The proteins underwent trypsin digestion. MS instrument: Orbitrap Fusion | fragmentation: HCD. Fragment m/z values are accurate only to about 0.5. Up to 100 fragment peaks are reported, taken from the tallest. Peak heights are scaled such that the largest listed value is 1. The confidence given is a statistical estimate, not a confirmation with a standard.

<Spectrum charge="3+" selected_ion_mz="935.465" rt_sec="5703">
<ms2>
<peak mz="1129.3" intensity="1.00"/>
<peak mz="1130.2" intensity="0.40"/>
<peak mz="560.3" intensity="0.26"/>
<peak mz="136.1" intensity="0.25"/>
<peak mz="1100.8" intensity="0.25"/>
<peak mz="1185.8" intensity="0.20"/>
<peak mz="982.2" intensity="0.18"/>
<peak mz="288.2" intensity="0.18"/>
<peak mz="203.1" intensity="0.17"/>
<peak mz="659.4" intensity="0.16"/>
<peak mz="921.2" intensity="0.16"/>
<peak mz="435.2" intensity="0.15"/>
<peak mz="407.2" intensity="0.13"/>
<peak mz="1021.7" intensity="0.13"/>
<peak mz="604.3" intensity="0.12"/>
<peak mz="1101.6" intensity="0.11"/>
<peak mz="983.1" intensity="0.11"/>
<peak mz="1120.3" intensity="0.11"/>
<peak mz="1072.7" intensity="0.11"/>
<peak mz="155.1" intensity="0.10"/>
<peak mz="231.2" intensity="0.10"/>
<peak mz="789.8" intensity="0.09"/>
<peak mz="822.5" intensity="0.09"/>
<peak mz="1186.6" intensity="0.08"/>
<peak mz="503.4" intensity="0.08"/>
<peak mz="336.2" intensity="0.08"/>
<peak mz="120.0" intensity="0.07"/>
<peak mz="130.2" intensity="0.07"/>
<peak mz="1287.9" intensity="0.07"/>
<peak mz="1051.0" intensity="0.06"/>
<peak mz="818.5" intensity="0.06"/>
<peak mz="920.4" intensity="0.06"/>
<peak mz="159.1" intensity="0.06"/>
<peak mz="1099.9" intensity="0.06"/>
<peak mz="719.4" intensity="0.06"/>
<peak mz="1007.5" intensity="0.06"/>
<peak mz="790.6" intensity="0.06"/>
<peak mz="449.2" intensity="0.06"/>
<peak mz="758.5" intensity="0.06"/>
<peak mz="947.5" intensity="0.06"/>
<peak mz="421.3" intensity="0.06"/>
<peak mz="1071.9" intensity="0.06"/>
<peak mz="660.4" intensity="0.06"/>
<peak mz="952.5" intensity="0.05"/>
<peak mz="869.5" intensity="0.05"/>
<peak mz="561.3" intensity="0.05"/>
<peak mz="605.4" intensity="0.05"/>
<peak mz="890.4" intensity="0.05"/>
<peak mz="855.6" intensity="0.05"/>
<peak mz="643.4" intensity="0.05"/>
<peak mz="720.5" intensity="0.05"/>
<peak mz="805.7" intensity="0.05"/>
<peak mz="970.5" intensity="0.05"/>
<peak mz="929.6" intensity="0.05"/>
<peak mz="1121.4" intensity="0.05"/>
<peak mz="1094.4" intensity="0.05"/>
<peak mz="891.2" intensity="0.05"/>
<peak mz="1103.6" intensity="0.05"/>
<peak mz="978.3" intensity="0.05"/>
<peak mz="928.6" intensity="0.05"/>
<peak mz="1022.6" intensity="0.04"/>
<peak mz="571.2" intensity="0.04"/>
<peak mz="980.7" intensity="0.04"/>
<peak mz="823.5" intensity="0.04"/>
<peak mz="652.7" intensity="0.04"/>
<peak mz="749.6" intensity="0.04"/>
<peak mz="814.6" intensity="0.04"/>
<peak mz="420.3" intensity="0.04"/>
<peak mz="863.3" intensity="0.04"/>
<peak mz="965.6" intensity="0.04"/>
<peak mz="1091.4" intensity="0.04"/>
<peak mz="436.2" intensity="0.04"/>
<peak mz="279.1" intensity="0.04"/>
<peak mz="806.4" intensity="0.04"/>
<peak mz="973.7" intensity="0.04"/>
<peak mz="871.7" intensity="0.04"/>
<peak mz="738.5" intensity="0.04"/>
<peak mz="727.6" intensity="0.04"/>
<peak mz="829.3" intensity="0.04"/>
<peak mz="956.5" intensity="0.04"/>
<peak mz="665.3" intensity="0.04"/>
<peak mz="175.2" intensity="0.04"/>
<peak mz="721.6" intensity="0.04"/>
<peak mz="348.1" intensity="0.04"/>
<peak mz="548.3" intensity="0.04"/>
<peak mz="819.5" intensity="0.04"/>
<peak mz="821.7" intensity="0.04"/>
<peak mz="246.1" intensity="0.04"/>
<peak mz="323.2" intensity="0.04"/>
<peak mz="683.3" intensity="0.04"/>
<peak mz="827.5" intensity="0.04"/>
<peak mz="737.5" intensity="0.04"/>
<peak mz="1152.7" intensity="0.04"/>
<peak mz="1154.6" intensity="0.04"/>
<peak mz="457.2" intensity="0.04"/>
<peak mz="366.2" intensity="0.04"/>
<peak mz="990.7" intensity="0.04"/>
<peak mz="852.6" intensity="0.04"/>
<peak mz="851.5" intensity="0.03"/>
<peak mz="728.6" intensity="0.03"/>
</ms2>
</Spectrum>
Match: VMGFIGGTSDRPAPISDK(fo)EVDAIMNR, moderate; VMGFIGGTSDRPAPIS(fo)DKEVDAIMNR, very weak
The site of the modification is ambiguous.
Observed mass: 2803.373 Da
Peak identities for the leading candidate: 175.2 (y1) | 420.3 (y3) | 604.3 (y5) | 719.4 (y6) | 818.5 (y7) | 1021.7 (y18²⁺) | 1100.8 (y20²⁺) | 1129.3 (y21²⁺) | 1185.8 (y22²⁺) | 231.2 (b2) | 288.2 (b3) | 435.2 (b4) | 548.3 (b5) | 965.6 (b10) | 851.5 (b17²⁺) | 1120.3 (y21-H2O²⁺) | 203.1 (a2) | 407.2 (a4) | 822.5 (a9) | 120.0 (imm F) | 436.2 (b4 iso1) | 819.5 (y7 iso1)